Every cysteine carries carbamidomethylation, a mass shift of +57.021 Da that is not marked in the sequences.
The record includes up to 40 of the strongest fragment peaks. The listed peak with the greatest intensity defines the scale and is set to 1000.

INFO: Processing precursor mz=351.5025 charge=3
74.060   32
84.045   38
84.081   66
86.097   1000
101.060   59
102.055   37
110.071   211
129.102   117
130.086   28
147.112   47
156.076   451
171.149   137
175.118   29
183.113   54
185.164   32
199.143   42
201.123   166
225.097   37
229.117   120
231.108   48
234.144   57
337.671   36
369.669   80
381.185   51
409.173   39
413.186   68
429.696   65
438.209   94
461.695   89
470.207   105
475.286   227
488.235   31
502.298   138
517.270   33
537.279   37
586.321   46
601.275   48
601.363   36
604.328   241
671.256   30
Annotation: 156.076 = y1; 601.275 = y5; 369.669 = y6++; 413.186 = y7++; 470.207 = y8++; 537.279 = y5-CH4SO; 337.671 = y6-CH4SO++; 381.185 = y7-CH4SO++; 438.209 = y8-CH4SO++; 461.695 = y8-NH3++; 225.097 = int(SH); 86.097 = imm(L/I); 110.071 = imm(H)
Peptide call: LNSHM(ox)NALH (confidence 0.99)
PTMs: oxidation on M5 | Elemental formula: C43H69N15O14S | Calculated monoisotopic mass: 1051.4869 Da | Mass error: -1.2 ppm | Backbone bonds with an ion: 5 of 8 | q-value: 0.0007 | Termini: one end was not made by the enzyme

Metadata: Organism(s): Homo sapiens. Sample conditions: strain: HEK293T; material: immunoprecipitated Flag-tagged G6PD (gel band); extract: anti-Flag immunoprecipitation, in-gel tryptic digest. Peptides were generated by digestion with trypsin. Fragmentation by HCD; spectra measured on Q Exactive.